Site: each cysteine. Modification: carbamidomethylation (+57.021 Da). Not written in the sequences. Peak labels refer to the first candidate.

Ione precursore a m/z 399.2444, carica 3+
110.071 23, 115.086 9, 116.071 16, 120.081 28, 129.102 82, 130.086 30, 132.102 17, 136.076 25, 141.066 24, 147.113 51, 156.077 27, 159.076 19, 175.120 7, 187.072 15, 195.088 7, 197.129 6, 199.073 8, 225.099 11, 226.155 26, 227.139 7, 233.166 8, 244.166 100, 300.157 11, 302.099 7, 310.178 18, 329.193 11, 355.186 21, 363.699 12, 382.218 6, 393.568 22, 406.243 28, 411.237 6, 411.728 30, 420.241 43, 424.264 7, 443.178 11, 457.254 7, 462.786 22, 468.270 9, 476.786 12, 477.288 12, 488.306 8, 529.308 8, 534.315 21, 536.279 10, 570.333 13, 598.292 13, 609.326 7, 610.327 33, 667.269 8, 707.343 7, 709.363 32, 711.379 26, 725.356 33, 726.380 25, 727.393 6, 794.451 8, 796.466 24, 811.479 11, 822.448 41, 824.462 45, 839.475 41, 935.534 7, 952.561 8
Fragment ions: 129.10 [y1-H2O+]; 130.09 [y1-NH3+]; 147.11 [y1+]; 226.16 [y2-H2O+]; 227.14 [y2-NH3+]; 244.17 [y2+]; 355.19 [b6-NH3++]; 363.70 [b6++]; 382.22 [b3-NH3+]; 393.57 [parent-NH3+++]; 411.24 [b7-H2O++]; 411.73 [b7-NH3++]; 420.24 [b7++]; 468.27 [b8-NH3++]; 476.79 [b8++]; 477.29 [b8++ M+1]; 534.32 [y9++]; 709.36 [b6-NH3+]; 811.48 [a7+]; 822.45 [b7-NH3+]; 839.48 [b7+]; 935.53 [b8-NH3+]; 952.56 [b8+]
Peptide call: KNRPTELIPK 0.99
Modifications: none
Formula: C53H94N16O15
Monoisotopic mass: 1194.7085 Da
Intensity explained: 49%
Cleavages seen: 5 of 9
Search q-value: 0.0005
Source protein: Protein O-GlcNAcase (ogal, A0AC58GU75)
Location: 245-254
Taxon: Danio rerio
Neutral mass: 1194.711 Da
Order not shown by the fragments: N2-E6

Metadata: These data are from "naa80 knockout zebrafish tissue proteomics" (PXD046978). Taxon: Danio rerio. Conditions of this sample: material: gut; genotype: wild type. Protein digestion was performed with trypsin. Instrument: Orbitrap Exploris 480, HCD.